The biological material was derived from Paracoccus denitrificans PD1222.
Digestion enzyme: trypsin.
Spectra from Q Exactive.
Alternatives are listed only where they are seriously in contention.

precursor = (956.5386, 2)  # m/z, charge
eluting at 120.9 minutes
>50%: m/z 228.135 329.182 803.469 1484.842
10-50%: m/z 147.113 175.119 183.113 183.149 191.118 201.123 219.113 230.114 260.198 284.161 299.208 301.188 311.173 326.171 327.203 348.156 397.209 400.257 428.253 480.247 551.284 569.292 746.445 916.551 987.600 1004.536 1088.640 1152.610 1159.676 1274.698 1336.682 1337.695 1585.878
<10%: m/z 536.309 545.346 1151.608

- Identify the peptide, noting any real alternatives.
  GAVVTPIDATAIGPIFELK
Certainty: 0.90

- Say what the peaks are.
  228.135 b3; 1484.842 y14; 803.469 y7; 327.203 b4; 428.253 b5; 916.551 y8; 201.123 int(VT); 1274.698 y12; 1088.640 y10; 746.445 y6; 1585.878 y15; 183.113 int(VT-18); 326.171 int(PID); 1159.676 y11; 987.600 y9; 299.208 a4; 569.292 int(PIDATA); 147.113 y1; 260.198 y2; 400.257 a5; 397.209 int(PIDA); 536.309 y4

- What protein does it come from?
  Transcriptional regulator, GntR family (Pden_4617, A1BAY6), residues 77 to 95.

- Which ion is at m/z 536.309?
  m/z 536.309 = y4; the last 4 residues (FELK), charge 1+.

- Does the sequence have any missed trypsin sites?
  Zero missed sites.

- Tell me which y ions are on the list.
  y1, y2, y4, y6, y7, y8, y9, y10, y11, y12, y14 and y15.